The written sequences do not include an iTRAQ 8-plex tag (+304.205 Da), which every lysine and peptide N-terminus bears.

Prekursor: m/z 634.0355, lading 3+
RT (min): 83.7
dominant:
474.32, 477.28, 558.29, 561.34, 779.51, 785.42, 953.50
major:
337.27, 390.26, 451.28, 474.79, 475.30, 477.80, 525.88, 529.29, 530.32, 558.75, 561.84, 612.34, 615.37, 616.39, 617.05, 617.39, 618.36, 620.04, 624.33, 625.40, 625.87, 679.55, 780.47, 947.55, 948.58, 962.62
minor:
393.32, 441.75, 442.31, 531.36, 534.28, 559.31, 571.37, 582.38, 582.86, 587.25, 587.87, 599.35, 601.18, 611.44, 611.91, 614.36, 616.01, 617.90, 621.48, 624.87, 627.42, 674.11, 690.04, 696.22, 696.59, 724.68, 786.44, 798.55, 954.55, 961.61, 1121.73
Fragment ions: y9++ 474.32, b8++ 477.28, b9++ 525.88, y11++ 558.29, b10++ 561.34, b4-H2O 599.35, y5 611.44, y7 779.51, y7 M+1 780.47, b6 785.42, b6 M+1 786.44, y9 947.55, y9 M+1 948.58, b8 953.50, b8 M+1 954.55, b10 1121.73
Best candidate: VAAAPAPAPAPAPEPLR
Confidence in the match: fairly high
Close rivals: none
Mods: only the fixed ones
Monoisotopic mass: 1899.0885 Da
Mass error: -2.0 ppm
Matched intensity: 38%
Cleavages seen: 5 of 16
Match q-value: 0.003
Protein: Myosin light chain 4 (Myl4, P17209)
Residues the ladder does not order: V1-A6, P7-A8, P11-A12, P13-R17

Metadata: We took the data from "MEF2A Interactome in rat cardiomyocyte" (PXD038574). Sample: Rattus norvegicus. Conditions of this sample: strain: Sprague Dawley; material: primary neonatal cardiomyocytes; treatment: anti-Flag immunoprecipitation; medium: DMEM/F12 with 10% fetal bovine serum; mixed conditions: 3 Flag-MEF2A transfected and 3 non-transfected control IPs. Enzyme: trypsin. Fragmentation: CID; instrument: Orbitrap Fusion. Expect fragment mass errors of up to 0.5 m/z.